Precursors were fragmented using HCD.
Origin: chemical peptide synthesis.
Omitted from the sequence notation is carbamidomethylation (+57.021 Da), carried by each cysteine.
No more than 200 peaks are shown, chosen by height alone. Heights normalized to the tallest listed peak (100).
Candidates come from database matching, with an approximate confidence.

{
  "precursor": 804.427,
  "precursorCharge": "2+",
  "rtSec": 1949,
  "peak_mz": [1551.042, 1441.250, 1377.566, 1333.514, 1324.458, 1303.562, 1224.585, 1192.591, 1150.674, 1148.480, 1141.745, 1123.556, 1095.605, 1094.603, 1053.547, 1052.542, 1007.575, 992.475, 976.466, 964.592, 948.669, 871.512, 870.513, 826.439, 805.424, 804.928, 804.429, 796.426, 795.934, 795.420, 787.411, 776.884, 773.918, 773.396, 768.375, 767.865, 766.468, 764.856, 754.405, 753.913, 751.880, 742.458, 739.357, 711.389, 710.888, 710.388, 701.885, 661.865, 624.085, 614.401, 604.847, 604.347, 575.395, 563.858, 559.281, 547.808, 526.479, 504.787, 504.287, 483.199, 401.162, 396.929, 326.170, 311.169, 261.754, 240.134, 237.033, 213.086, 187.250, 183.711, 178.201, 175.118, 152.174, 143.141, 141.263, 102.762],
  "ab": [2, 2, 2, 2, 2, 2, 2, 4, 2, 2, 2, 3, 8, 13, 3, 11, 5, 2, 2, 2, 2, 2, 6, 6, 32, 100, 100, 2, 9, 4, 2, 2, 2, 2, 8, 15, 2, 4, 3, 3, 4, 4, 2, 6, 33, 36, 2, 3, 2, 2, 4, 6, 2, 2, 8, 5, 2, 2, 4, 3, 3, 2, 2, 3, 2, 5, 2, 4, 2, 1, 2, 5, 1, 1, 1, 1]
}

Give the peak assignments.
ion	m/z
y1	175.118
y6	614.401
y7	742.458
y8	870.513
y9	1007.575
y9^2+	504.287
y10	1094.603
y10^2+	547.808
y11^2+	604.347
y12^2+	661.865
y13^2+	710.388
y14^2+	753.913
b4	401.162
y13-NH3^2+	701.885
b9-H2O	976.466
precursor-H2O^2+	795.420
precursor^2+	804.429
int(PD)	213.086
int(PDI)	326.170
y9^2+ 13C	504.787
y11^2+ 13C	604.847
y13^2+ 13C	710.888
y13^2+ 13C2	711.389
precursor^2+ 13C	804.928
precursor^2+ 13C2	805.424
y8 13C	871.512
y10 13C	1095.605

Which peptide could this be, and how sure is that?
1. TSPDISHQQAAALLR	firm, 99%